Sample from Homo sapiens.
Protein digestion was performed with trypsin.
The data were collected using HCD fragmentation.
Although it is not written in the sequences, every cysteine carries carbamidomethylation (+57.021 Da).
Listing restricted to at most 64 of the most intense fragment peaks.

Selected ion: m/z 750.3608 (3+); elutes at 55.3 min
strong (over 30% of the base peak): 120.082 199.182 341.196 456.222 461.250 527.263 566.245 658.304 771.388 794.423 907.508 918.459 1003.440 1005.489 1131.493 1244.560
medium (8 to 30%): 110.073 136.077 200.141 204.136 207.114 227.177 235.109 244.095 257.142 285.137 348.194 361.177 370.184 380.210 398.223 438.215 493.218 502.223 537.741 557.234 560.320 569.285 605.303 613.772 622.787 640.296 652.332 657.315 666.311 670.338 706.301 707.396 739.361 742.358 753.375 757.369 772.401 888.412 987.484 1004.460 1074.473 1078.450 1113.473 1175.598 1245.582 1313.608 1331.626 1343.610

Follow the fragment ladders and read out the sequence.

The neutral mass calculated from the precursor m/z 750.3608 and charge 3+ is 2248.061 Da.

In the y series, reading runs from the C-terminus and begins at water plus a proton (19.018):
y2 204.136: +185.118 = a gap that may be G + K (this step gives no order)
y3 341.196: +137.060 = H
y4 456.222: +115.026 = maybe D
y5 527.263: +71.041 = A
y6 658.304: +131.041 = M
y7 771.388: +113.084 = L/I
y8 918.459: +147.071 = F
y9 1005.489: +87.030 = S
y11 1175.598: +170.109 = a gap that may be A + V, or G + L/I (this step gives no order)
MH+ exceeds the last y ion by 1073.47, corresponding to a gap of unknown composition

b-ion ladder, read starting at the N-terminus, from a single proton (1.007):
b2 285.137: +284.130 = a gap that may be F + H (this step gives no order)
b3 398.223: +113.086 = L/I
b5 569.285: +171.062 = a gap that may be G + N (this step gives no order)
b6 670.338: +101.053 = T
b7 757.369: +87.031 = S
b8 888.412: +131.043 = M
b9 1003.440: +115.028 = D
b10 1074.473: +71.033 = A
b11 1131.493: +57.020 = G
b13 1331.626: +200.133 = a gap that may be L/I + S, or T + V (this step gives no order)

Joining the ladders at b 1131.493 and y 1005.489: 113.09 = L/I

Result: (284.130 Da)L(171.062 Da)TSMDAGLSFLMA(115.026 Da)H(185.118 Da), incomplete where a mass is shown. I and L are not distinguished.

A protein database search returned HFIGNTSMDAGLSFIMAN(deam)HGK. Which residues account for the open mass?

284.130 Da is HF, whose residues add up to 284.127.
171.062 Da is GN, whose residues add up to 171.064.
115.026 Da is N(deam), whose residues add up to 115.027.
185.118 Da is GK, whose residues add up to 185.116.
Total: 2248.041 Da calculated, 2248.061 Da from the precursor.

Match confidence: almost certain, 99%
Annotated peaks: 110.07 is immonium H, 120.08 is immonium F, 204.14 is y2, 207.11 is internal SF-CO, 235.11 is internal SF, 244.10 is internal DAG, 257.14 is a2, 285.14 is b2, 341.20 is y3, 348.19 is internal LSF, 370.18 is b7-H2O++, 380.21 is b3-H2O, 398.22 is b3, 438.22 is y4-H2O, 456.22 is y4, 493.22 is b9-H2O++, 502.22 is b9++, 527.26 is y5, 537.74 is b10++, 566.25 is b11++, 569.29 is b5, 622.79 is b12++, 652.33 is b6-H2O, 657.32 is b13-H2O++, 658.30 is y6, 666.31 is b13++, 670.34 is b6, 739.36 is b7-H2O, 757.37 is b7, 771.39 is y7, 888.41 is b8, 918.46 is y8, 987.48 is y9-H2O, 1003.44 is b9, 1005.49 is y9, 1074.47 is b10, 1113.47 is b11-H2O, 1131.49 is b11, 1175.60 is y11, 1313.61 is b13-H2O, 1331.63 is b13